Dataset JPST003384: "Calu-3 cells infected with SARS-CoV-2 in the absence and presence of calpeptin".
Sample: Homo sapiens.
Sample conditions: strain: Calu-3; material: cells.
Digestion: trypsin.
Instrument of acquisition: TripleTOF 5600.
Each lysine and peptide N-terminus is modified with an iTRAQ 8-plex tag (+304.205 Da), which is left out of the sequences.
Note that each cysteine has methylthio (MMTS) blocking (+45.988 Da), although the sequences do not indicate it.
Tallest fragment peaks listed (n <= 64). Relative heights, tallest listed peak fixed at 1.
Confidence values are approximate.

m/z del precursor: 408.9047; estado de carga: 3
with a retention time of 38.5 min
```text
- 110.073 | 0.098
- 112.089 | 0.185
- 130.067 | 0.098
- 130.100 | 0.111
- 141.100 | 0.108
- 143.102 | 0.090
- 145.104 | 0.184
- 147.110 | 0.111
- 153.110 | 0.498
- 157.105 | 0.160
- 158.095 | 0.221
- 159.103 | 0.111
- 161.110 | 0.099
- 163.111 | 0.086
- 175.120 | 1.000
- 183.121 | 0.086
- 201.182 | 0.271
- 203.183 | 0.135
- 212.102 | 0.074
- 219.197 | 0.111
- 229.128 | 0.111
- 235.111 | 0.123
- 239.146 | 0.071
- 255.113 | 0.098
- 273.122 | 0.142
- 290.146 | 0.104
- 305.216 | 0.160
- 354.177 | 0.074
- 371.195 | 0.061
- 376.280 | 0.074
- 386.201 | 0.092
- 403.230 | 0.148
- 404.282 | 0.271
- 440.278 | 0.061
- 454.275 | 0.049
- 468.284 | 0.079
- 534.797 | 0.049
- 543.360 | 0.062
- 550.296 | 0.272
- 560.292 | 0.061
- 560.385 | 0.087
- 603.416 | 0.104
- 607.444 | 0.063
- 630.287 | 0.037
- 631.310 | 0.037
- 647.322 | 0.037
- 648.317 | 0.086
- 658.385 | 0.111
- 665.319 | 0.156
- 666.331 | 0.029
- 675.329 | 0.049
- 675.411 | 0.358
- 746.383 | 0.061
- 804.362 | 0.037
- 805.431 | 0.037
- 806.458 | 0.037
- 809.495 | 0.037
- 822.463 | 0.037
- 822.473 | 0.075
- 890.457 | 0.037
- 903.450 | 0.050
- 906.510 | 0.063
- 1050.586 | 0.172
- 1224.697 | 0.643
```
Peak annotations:
mz,ion
175.12,y1 +R
290.15,y2 +D
403.23,y3 +L
550.30,y4 +F
665.32,y5 +D
404.28,b1 +V
560.39,b2 +R
675.41,b3 +D
822.47,b4 +F
468.28,b5^2+ +L
1050.59,b6 +D
158.10,y1-NH3
273.12,y2-NH3
386.20,y3-NH3
647.32,y5-H2O
543.36,b2-NH3
658.39,b3-NH3
376.28,a1
1224.70,prec
Top hit: VRDFLDR (prob. 99%)
Calculated monoisotopic mass: 1223.6929 Da | Explained intensity: 49% | Source protein: RasGAP-activating-like protein 1 (RASAL1, O95294) | Position in protein: 538-544 | Protein's organism: Homo sapiens | Precursor neutral mass: 1223.692 Da